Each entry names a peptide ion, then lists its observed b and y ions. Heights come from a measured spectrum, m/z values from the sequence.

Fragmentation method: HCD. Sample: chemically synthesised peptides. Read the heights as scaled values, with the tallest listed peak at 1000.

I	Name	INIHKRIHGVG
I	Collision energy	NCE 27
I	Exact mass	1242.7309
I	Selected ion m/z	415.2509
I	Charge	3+
175.108:27 "y2"
228.134:129 "b2"
232.129:9 "y3"
369.188:37 "y4"
383.738:13 "y7++"
452.267:330 "y8++"
478.277:13 "b4"
506.812:69 "b8++"
508.809:343 "y9++"
535.323:280 "b9++"
565.831:1000 "y10++"
584.857:31 "b10++"
638.373:47 "y6"
762.473:13 "b6"
766.468:84 "y7"
903.527:61 "y8"

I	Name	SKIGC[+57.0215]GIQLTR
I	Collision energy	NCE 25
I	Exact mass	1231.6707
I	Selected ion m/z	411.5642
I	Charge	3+
175.119:89 "y1"
195.129:15 "y3++"
216.134:180 "b2"
259.158:58 "y4++"
273.639:7 "b5++"
276.167:153 "y2"
302.150:29 "b6++"
315.700:16 "y5++"
329.218:38 "b3"
344.211:1 "y6++"
358.692:27 "b7++"
386.240:26 "b4"
389.251:498 "y3"
422.721:14 "b8++"
424.226:39 "y7++"
452.737:8 "y8++"
479.263:4 "b9++"
509.279:34 "y9++"
517.309:1000 "y4"
529.787:1 "b10++"
546.270:37 "b5"
573.327:14 "y10++"
603.292:311 "b6"
630.393:23 "y5"
687.415:47 "y6"
716.376:90 "b7"
844.435:19 "b8"
847.445:8 "y7"
904.467:19 "y8"
957.519:1 "b9"

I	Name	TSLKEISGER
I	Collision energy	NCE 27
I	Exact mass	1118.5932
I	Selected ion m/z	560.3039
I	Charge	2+
175.119:151 "y1"
189.087:153 "b2"
302.171:51 "b3"
304.162:11 "y2"
361.183:95 "y3"
409.722:353 "y7++"
430.266:87 "b4"
448.215:304 "y4"
466.264:520 "y8++"
509.780:341 "y9++"
559.309:228 "b5"
561.299:501 "y5"
672.393:89 "b6"
690.342:1000 "y6"
759.425:28 "b7"
818.437:483 "y7"
931.521:126 "y8"
945.489:76 "b9"

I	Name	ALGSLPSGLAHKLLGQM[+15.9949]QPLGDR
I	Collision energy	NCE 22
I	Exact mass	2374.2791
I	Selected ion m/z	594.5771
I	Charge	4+
175.119:6 "y1"
185.128:175 "b2"
242.150:17 "b3"
279.156:8 "y5++"
329.182:17 "b4"
347.167:5 "y3"
416.703:3 "y7++"
442.266:17 "b5"
460.251:3 "y4"
503.605:2 "y13+++"
509.243:4 "y9++"
557.304:47 "y5"
564.979:3 "y15+++"
565.785:3 "y10++"
583.986:2 "y16+++"
607.001:6 "b18+++"
612.996:2 "y17+++"
626.351:2 "b7"
639.352:2 "b19+++"
645.347:248 "y18+++"
683.042:55 "y19+++"
683.372:65 "b8"
685.363:7 "y6"
712.053:51 "y20+++"
731.060:1000 "y21+++"
734.396:2 "b22+++"
754.904:10 "y13++"
768.755:18 "y22+++"
790.422:8 "y14++"
832.398:2 "y7"
846.964:10 "y15++"
875.475:5 "y16++"
909.998:3 "b18++"
918.991:5 "y17++"
967.517:37 "y18++"
1017.478:3 "y9"

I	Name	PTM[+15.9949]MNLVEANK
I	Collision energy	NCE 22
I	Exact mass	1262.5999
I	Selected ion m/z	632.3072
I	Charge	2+
147.113:228 "y1"
199.108:580 "b2"
261.156:178 "y2"
332.193:270 "y3"
346.143:319 "b3"
461.235:769 "y4"
477.184:207 "b4"
560.304:186 "y5"
583.781:641 "y10++"
704.311:488 "b6"
787.431:347 "y7"
918.471:547 "y8"
1065.507:1000 "y9"
1166.554:324 "y10"